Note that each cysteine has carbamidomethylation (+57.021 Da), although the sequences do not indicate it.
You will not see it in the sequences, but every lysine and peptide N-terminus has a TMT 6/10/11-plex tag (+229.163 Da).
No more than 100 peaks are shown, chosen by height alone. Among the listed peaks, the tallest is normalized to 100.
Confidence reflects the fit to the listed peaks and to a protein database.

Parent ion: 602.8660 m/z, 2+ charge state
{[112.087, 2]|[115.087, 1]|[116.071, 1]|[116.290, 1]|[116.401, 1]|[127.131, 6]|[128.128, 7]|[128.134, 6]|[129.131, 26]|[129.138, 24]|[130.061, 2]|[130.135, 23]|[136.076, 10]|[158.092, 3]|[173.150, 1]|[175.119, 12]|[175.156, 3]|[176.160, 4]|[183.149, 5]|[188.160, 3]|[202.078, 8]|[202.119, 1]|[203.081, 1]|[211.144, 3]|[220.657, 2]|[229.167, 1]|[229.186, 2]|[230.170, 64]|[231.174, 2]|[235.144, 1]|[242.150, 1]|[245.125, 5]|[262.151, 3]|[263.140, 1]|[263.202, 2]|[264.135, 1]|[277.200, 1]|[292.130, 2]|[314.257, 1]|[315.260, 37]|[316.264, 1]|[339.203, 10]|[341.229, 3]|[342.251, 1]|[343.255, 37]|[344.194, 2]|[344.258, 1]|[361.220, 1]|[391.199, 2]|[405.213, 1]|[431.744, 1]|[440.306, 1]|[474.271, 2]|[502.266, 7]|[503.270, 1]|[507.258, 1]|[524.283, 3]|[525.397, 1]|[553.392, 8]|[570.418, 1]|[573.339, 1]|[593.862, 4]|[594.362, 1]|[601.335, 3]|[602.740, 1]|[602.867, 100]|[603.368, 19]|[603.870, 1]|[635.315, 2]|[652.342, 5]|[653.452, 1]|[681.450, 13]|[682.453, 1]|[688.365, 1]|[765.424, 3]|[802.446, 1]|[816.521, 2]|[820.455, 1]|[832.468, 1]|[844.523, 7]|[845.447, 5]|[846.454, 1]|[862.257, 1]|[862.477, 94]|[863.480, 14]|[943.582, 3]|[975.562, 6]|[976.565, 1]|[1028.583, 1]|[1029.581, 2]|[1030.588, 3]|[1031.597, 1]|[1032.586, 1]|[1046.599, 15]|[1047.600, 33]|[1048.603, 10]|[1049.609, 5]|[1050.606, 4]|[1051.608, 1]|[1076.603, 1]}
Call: IPIQYVSR, probability 0.99
Modified residues: only the fixed ones
Formula: C53[13C]4H94N13[15N]O14
Monoisotopic mass: 1203.7178 Da
Precursor error: -0.3 ppm
Bonds covered: 7 of 7
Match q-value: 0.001
Measured neutral mass: 1203.717 Da
Order taken from the database: none
Fragment ions: 112.087 is imm. R-NH3; 127.131 is tag reporter; 128.128 is tag reporter; 128.134 is tag reporter; 129.131 is tag reporter; 129.138 is tag reporter; 130.135 is tag reporter; 136.076 is imm. Y; 158.092 is y1-NH3+; 175.119 is y1+; 183.149 is PI-CO internal; 211.144 is PI internal; 230.170 is intact tag; 231.174 is intact tag iso1; 235.144 is YV-CO internal; 242.150 is IQ internal; 245.125 is y2-NH3+; 262.151 is y2+; 263.140 is YV internal; 264.135 is QY-CO internal; 292.130 is QY internal; 315.260 is a1+; 316.264 is a1+ iso1; 339.203 is PIQ internal; 343.255 is b1+; 344.194 is y3-NH3+; 344.258 is b1+ iso1; 361.220 is y3+; 391.199 is QYV internal; 405.213 is IQY internal; 431.744 is y7++; 440.306 is b2+; 502.266 is PIQY internal; 503.270 is PIQY internal iso1; 507.258 is y4-NH3+; 524.283 is y4+; 525.397 is a3+; 553.392 is b3+; 593.862 is precursor-H2O++; 594.362 is precursor-H2O++ iso1; 601.335 is PIQYV internal; 602.867 is precursor++; 603.368 is precursor++ iso1; 603.870 is precursor++ iso2; 635.315 is y5-NH3+; 652.342 is y5+; 653.452 is a4+; 681.450 is b4+; 682.453 is b4+ iso1; 688.365 is PIQYVS internal; 765.424 is y6+; 845.447 is y7-NH3+; 846.454 is y7-NH3+ iso1; 862.477 is y7+; 863.480 is y7+ iso1; 943.582 is b6+

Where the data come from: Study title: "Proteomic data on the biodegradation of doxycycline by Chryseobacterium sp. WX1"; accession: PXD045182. Sample source (organism): Chryseobacterium sp. P567. Recorded for this sample: strain: WX1; material: cells; time: 24 h; medium: doxycycline degradation medium. Peptides were generated by digestion with trypsin. Instrument and fragmentation method: Orbitrap Exploris 480, HCD.